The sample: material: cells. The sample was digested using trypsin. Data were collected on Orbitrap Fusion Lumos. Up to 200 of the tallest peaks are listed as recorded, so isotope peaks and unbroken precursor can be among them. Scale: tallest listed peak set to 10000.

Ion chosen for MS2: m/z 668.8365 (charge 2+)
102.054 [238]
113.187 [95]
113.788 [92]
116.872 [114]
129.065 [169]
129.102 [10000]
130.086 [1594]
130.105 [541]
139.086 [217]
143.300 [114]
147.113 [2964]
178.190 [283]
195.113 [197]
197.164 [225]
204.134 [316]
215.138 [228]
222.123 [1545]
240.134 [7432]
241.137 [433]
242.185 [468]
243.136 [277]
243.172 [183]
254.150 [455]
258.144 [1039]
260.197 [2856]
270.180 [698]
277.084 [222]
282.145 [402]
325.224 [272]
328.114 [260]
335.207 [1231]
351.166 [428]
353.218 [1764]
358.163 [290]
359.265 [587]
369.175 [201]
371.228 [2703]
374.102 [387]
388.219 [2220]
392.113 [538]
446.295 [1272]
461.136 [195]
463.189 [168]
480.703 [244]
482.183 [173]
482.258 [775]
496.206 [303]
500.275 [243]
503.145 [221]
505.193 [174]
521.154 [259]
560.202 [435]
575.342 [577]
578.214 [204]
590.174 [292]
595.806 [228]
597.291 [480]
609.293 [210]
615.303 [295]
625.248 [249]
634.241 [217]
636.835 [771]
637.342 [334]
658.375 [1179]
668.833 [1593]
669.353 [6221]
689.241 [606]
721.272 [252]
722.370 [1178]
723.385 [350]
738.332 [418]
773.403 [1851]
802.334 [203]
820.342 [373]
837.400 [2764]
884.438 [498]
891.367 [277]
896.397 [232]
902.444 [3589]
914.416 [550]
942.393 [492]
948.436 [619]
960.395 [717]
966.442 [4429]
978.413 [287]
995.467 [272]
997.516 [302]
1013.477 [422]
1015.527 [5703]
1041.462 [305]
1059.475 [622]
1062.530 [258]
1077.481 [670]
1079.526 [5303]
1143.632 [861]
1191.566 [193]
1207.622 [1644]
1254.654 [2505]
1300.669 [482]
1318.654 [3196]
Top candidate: EKLEDM(+15.99)ESVLK
Match confidence: 0.99
Theoretical neutral mass: 1335.6592 Da; Precursor mass error: -0.6 ppm; Backbone bonds with an ion: 10 of 10
Ions assigned: 129.102 y1-18, 240.134 b2-18, 1015.527 y9-64, 1079.526 y9, 966.442 y8, 902.444 y8-64, 147.113 y1, 260.197 y2, 837.400 y7, 371.228 b3, 773.403 y7-64, 353.218 b3-18, 1207.622 y10, 130.086 y1-17, 668.833 precursor^2, 446.295 y4, 658.375 y6-64, 722.370 y6, 258.144 b2, 482.258 b4-18, 636.835 precursor-64^2, 960.395 b8-18, 1077.481 b9, 1059.475 b9-18, 948.436 y8-18, 359.265 y3, 575.342 y5, 130.105 y1-18 13C, 392.113 int(EDM(+15.99)), 597.291 b5-18, 242.185 y2-18, 241.137 b2-18 13C, 1013.477 b9-64, 374.102 int(EDM(+15.99)-18), 637.342 precursor-64^2 13C, 615.303 b5, 358.163 int(LED), 978.413 b8, 891.367 b7, 243.136 int(LE), 521.154 int(EDM(+15.99)E), 480.703 b8-18^2, 500.275 b4, 102.054 a1, 215.138 int(LE-28), 595.806 y10-17^2, 277.084 int(M(+15.99)E), 243.172 y2-17, 505.193 int(LEDM(+15.99)), 463.189 int(M(+15.99)ESV)